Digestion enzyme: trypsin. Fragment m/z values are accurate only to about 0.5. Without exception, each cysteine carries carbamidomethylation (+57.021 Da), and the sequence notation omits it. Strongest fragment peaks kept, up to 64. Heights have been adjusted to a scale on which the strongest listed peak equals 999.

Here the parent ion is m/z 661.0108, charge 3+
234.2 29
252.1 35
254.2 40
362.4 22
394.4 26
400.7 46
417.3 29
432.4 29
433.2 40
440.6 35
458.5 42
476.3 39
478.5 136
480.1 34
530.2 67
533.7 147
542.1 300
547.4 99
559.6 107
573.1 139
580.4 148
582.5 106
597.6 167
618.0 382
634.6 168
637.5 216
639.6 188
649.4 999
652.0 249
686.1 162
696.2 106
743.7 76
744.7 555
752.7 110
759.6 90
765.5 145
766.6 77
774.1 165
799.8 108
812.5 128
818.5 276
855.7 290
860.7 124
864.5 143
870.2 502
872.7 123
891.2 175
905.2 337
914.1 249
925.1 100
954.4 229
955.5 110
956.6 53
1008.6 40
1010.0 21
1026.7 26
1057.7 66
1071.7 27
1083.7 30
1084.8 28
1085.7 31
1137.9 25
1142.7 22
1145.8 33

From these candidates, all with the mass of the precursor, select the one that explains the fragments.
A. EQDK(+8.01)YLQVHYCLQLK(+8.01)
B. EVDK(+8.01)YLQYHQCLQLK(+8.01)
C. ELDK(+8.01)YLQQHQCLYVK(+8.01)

Answer: C
Matched ions (b and y): 1 for A, 2 for B and 15 for C.

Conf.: 0.99
Fragment assignments: {"254.2": "y(2)", "417.3": "y(3)", "530.2": "y(4)", "818.5": "y(6)", "478.5": "y(7)^2", "744.7": "y(11)^2", "812.5": "y(12)^2", "870.2": "y(13)^2", "580.4": "y(13)^3", "618.0": "y(14)^3", "1026.7": "b(8)", "582.5": "b(9)^2", "864.5": "b(13)^2", "914.1": "b(14)^2", "476.3": "b(4)-H2O", "637.5": "b(10)-H2O^2", "774.1": "b(12)-H2O^2", "855.7": "b(13)-H2O^2", "905.2": "b(14)-H2O^2", "542.1": "y(12)^3 or y(8)^2"}